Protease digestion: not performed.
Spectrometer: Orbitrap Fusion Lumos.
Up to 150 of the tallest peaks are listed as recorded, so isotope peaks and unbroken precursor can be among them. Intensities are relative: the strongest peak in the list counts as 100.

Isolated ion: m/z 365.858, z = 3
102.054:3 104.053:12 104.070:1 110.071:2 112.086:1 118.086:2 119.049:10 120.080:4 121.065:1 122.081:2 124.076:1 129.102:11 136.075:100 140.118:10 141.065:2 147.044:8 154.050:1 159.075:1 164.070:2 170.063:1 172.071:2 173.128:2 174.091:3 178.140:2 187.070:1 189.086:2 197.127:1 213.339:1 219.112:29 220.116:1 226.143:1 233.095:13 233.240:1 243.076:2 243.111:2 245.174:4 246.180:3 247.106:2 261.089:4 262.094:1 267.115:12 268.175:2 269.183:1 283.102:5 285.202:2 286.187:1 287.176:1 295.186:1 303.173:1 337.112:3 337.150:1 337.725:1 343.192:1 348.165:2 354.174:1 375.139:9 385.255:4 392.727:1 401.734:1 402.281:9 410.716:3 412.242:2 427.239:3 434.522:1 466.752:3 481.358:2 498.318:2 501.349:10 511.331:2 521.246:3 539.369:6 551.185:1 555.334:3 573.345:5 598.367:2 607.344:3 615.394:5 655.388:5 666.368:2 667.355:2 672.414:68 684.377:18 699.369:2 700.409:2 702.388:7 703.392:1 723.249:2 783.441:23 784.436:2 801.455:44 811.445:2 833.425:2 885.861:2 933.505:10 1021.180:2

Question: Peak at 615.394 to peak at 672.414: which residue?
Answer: The interval measures 57.020 and matches glycine (G), residue mass 57.021.

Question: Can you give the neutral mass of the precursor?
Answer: Mass (neutral) 1094.552 Da, computed as (m/z − 1.00728) × 3.

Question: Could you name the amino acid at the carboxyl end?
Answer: Valine, written V.

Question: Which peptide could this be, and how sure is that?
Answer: YMEGNVRKV
Confidence: firm, 99%

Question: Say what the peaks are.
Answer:
- y1, 118.09
- y3, 402.28
- y4, 501.35
- y5, 615.39
- y6, 672.41
- y7, 801.46
- y8^2, 466.75
- y3-17, 385.26
- y5-17, 598.37
- y6-17, 655.39
- y7-18, 783.44
- a2, 267.12
- internal EG-28, 159.08
- internal GN, 172.07
- internal EG, 187.07
- internal ME-28, 233.10
- internal ME, 261.09
- internal RK, 285.20
- internal GNVR, 427.24
- E immonium, 102.05
- M immonium, 104.05
- R-17 immonium, 112.09
- Y immonium, 136.08
- internal ME+i, 262.09

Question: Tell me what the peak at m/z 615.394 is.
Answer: The ion observed at m/z 615.394 is y5. It represents the last 5 residues (NVRKV), charge 1+.